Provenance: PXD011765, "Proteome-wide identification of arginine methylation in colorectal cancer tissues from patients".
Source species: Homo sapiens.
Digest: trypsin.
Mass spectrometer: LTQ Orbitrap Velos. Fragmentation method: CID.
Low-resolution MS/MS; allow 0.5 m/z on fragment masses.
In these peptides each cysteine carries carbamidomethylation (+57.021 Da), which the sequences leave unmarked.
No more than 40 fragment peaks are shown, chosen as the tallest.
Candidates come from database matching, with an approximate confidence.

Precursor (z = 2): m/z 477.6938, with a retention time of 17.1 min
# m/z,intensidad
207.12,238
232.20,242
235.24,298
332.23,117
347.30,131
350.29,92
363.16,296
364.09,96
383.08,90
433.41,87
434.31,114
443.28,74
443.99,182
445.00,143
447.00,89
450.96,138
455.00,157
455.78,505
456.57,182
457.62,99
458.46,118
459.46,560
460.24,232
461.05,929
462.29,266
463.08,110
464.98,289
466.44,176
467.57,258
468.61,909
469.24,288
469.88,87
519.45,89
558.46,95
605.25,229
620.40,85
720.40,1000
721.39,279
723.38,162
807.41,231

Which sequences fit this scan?
FSDEEDGR (prob. 98%)

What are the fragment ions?
207.12 a2; 232.20 y2; 235.24 b2; 332.23 b3-H2O; 347.30 y3; 350.29 b3; 468.61 parent-H2O++; 605.25 y5; 720.40 y6; 721.39 y6 isotope; 723.38 b6; 807.41 y7

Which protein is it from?
Protein PRRC2A (PRRC2A, P48634), residues 341 to 348.

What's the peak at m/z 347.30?
The identity of the m/z 347.30 peak is y3: the last 3 residues (DGR), charge 1+.